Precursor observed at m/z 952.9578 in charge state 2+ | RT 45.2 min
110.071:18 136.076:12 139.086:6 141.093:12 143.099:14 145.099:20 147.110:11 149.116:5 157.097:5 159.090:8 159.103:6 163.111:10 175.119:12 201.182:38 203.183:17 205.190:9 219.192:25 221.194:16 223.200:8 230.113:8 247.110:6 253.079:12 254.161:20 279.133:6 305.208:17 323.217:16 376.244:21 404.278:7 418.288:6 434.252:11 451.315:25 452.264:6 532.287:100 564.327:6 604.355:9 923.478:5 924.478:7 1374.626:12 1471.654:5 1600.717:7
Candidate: [iTRAQ8plex]-ESENVYTLWC[Carbamidomethyl]SGR, probability 0.60; alternatively none of these, probability 0.40
Observed mass: 1903.901 Da
Peak assignments:
ion	m/z
Imm-Y	136.08
Imm-W	159.09
y(1)+	175.12
b(1)+	434.25
y(12)+	1471.65

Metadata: Biological source: Penaeus vannamei. The sample: material: hepatopancreas; treatment: white spot syndrome virus infection; time: 12 h post infection. Proteolysis was carried out with trypsin. The instrument was Q Exactive HF.